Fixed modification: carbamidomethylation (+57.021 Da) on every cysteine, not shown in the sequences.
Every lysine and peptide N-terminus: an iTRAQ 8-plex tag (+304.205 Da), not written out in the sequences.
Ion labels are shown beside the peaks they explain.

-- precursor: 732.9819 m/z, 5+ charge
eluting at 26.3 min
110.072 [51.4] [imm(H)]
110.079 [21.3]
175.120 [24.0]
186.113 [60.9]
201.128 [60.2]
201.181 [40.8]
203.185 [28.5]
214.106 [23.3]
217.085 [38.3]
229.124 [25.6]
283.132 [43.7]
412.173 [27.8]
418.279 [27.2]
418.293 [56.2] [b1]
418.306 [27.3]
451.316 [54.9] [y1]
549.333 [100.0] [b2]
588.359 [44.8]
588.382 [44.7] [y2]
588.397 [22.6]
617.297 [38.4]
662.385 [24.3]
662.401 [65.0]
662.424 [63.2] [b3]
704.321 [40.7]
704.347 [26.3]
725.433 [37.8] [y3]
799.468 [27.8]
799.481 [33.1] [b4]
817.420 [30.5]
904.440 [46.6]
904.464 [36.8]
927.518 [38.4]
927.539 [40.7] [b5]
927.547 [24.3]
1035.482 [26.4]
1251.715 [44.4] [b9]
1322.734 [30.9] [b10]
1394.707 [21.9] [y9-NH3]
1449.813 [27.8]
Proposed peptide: IMIHQPLGGAQGGQTDIDIQANEMLHHK (confidence 0.90)
Mods: only the fixed ones | Formula: C144[13C]14H258N46[15N]2O47S2 | Mass error: -10.8 ppm | Cleavages seen: 10 of 27 | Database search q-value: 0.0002 | Residues the ladder does not order: P6-G9, Q11-L25

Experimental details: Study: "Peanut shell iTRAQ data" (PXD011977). The sample analysed here came from Arachis hypogaea. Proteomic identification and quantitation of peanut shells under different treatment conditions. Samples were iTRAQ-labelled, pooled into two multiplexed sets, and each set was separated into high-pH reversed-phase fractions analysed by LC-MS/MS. Recorded for this sample: run type: fraction series; material: shell; extract: high-pH reversed-phase peptide fraction; itraq channels: mixed treatment conditions. The proteins underwent trypsin digestion. Run on TripleTOF 5600.